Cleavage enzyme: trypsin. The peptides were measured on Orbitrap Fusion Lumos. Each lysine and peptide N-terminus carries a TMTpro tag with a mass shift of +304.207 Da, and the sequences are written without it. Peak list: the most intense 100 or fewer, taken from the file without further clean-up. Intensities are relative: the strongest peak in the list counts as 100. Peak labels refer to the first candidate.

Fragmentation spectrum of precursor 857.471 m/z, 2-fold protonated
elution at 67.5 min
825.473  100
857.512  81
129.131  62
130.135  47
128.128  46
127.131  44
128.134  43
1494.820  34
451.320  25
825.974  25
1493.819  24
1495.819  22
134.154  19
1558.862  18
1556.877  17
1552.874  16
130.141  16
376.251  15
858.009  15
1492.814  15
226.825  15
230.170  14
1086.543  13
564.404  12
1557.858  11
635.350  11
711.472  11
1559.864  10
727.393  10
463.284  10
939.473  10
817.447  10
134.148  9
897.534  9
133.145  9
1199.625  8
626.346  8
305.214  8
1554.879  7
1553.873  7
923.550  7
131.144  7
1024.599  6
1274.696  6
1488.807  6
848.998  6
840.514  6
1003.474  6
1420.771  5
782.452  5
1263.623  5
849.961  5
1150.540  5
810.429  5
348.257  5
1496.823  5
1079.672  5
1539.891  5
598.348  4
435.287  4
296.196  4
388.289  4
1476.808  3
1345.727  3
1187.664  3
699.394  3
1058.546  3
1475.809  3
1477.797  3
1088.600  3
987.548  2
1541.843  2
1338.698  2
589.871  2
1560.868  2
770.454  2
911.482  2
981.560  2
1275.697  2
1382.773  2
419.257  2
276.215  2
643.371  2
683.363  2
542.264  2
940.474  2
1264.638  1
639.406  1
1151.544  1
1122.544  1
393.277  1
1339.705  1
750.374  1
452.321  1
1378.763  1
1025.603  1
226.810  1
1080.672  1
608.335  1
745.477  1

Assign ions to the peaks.
127.13: reporter; 128.13: reporter; 128.13: reporter; 129.13: reporter; 130.14: reporter; 130.14: reporter; 131.14: reporter; 133.15: reporter; 134.15: reporter; 134.15: reporter; 305.21: tag ion; 348.26: a1; 376.25: b1; 435.29: a2; 451.32: y1; 452.32: y1 M+1; 463.28: b2; 564.40: y2; 598.35: a3; 608.34: b3-H2O; 626.35: b3; 711.47: y3; 727.39: b4; 810.43: b5-CH4SO; 825.47: p-CH4SO 2+; 825.97: p-CH4SO 2+ M+1; 840.51: y4; 923.55: y5-CH4SO; 939.47: b6-CH4SO; 940.47: b6-CH4SO M+1; 987.55: y5; 1003.47: b6; 1024.60: y6-CH4SO; 1025.60: y6-CH4SO M+1; 1086.54: b7-CH4SO; 1088.60: y6; 1122.54: a7; 1150.54: b7; 1151.54: b7 M+1; 1187.66: y7-CH4SO; 1199.63: b8-CH4SO; 1263.62: b8; 1274.70: y8-CH4SO; 1275.70: y8-CH4SO M+1; 1338.70: y8; 1339.71: y8 M+1

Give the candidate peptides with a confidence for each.
- ASYTM[Oxidation]EFLK 0.99

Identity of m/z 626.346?
m/z 626.346, ion b3, the first 3 residues (ASY), charge 1+.